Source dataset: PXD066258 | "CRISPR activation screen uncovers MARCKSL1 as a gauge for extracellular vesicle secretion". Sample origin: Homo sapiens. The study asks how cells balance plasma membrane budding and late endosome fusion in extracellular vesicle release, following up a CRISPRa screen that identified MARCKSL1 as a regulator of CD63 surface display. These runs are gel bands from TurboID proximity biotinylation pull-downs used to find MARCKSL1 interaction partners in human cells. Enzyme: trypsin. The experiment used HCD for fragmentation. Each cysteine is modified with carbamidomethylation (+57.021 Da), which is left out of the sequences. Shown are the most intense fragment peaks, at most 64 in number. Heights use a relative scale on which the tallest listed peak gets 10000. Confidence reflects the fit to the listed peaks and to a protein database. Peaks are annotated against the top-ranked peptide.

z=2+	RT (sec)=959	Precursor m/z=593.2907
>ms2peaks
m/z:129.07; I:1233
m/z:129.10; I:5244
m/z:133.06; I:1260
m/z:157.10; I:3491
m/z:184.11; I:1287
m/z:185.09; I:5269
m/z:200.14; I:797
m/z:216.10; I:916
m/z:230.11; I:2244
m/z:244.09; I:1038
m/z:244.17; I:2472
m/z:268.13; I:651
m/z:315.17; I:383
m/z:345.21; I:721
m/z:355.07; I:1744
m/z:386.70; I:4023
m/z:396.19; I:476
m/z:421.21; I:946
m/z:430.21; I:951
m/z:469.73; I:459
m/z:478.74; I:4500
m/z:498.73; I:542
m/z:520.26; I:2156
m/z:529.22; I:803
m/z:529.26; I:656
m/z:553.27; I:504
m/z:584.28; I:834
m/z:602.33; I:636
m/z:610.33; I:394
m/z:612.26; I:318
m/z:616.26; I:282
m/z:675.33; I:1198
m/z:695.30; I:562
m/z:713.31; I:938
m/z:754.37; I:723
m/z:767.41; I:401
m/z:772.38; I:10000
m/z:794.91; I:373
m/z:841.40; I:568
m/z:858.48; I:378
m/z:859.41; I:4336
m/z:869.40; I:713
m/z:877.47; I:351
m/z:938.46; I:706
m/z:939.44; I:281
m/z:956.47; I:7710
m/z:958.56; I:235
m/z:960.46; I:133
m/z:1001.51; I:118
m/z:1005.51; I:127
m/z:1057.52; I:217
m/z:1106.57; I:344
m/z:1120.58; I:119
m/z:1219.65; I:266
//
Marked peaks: 244.17 (y2 +PK) | 345.21 (y3 +T) | 675.33 (y6 +SNE) | 772.38 (y7 +P) | 386.70 (y7^2) | 859.41 (y8 +S) | 430.21 (y8^2) | 956.47 (y9 +P) | 478.74 (y9^2) | 1057.52 (y10 +T) | 529.26 (y10^2) | 129.07 (b2 +GA) | 230.11 (b3 +T) | 129.10 (y1-H2O) | 754.37 (y7-H2O) | 841.40 (y8-H2O) | 421.21 (y8-H2O^2) | 938.46 (y9-H2O) | 939.44 (y9-NH3) | 469.73 (y9-H2O^2) | 520.26 (y10-H2O^2) | 396.19 (b5-H2O) | 695.30 (b8-NH3) | 584.28 (parent-H2O^2) | 157.10 (int. PS-CO) | 185.09 (int. PS) | 216.10 (int. NE-CO) | 244.09 (int. NE) | 529.22 (int. PSNET) | 612.26 (int. PSPSNE)
Match: GATPSPSNETPK (confidence 99%)
Molecular formula: C49H80N14O20
Cleavages seen: 7 of 11
Source protein: Myristoylated alanine-rich C-kinase substrate (MARCKS, P29966)
Organism: Homo sapiens
Measured neutral mass: 1184.567 Da
Cleavage: one end was not made by the enzyme
Order taken from the database: G1-A2, S7-E9, P11-K12